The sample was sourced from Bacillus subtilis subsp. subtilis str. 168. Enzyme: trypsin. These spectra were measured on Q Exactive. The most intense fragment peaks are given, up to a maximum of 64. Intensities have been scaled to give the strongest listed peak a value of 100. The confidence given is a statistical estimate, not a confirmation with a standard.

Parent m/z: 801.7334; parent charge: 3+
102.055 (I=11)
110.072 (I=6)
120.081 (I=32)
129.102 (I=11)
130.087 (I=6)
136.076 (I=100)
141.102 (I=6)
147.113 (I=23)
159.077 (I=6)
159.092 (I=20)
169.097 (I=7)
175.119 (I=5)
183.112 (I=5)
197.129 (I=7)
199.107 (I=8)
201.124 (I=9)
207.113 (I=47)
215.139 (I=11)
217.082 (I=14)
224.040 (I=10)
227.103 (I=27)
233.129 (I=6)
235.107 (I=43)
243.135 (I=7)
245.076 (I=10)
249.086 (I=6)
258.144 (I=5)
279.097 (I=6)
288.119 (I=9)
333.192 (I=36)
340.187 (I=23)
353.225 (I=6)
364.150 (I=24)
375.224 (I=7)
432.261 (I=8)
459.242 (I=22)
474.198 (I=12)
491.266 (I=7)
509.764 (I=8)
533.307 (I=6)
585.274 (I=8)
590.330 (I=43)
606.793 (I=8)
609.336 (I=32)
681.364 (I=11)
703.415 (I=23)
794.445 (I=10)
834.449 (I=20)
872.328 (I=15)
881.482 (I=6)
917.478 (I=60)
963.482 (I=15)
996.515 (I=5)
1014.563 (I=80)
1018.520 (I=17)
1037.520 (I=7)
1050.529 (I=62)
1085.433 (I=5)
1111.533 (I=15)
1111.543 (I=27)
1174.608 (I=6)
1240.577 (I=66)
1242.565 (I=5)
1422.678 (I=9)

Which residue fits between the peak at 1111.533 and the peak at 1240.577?
With a residue mass of 129.043, glutamate (E) matches the gap of 129.044.

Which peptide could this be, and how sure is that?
{"APVRQELSDDELSEMIGTVWK": "firm"}

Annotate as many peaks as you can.
102.055 is Imm-E, 129.102 is y1-H2O, 130.087 is y1-NH3, 141.102 is a2, 147.113 is y1, 159.092 is Imm-W, 169.097 is b2, 258.144 is int GTV, 333.192 is y2, 432.261 is y3, 533.307 is y4, 590.330 is y5, 681.364 is b6, 703.415 is y6, 794.445 is b7, 834.449 is y7, 881.482 is b8, 963.482 is y8, 996.515 is b9, 1050.529 is y9, 1111.533 is b10, 1240.577 is b11, 1422.678 is b13-H2O